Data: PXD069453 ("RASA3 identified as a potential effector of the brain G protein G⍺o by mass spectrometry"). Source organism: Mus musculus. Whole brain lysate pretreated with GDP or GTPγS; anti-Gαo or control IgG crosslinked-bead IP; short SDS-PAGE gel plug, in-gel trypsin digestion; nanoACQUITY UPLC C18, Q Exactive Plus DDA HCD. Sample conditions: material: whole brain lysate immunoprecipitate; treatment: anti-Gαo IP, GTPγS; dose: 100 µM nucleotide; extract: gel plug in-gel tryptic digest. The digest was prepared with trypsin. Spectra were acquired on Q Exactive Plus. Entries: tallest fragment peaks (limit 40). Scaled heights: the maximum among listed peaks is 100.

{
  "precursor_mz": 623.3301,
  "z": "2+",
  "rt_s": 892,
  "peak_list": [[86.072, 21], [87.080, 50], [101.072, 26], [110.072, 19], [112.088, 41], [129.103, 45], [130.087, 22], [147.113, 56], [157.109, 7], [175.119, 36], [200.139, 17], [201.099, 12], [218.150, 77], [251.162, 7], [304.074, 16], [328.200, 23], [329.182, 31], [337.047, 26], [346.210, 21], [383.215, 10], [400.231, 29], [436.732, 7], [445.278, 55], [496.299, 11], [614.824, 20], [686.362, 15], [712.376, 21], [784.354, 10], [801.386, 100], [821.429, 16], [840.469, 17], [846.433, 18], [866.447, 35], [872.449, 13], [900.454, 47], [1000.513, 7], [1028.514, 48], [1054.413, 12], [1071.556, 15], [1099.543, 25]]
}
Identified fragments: 147.113 = y1 +K, 218.150 = y2 +A, 346.210 = y3 +Q, 445.278 = y4 +V, 846.433 = y8, 400.231 = b3 +RKD, 686.362 = b6 +SAQ, 801.386 = b7 +D, 900.454 = b8 +V, 1028.514 = b9 +Q, 1099.543 = b10 +A, 129.103 = y1-H2O, 130.087 = y1-NH3, 200.139 = y2-H2O, 328.200 = y3-H2O, 329.182 = y3-NH3, 784.354 = b7-NH3, 1000.513 = a9, 1071.556 = a10, 614.824 = precursor-NH3^2, 101.072 = immonium Q, 112.088 = immonium R-NH3
Putative peptide: RKDSAQDVQAK (99%)
PTMs: none
Molecular formula: C50H88N18O19
Theoretical neutral mass: 1244.6473 Da
Mass error: -1.3 ppm
Backbone bonds with an ion: 6 of 10
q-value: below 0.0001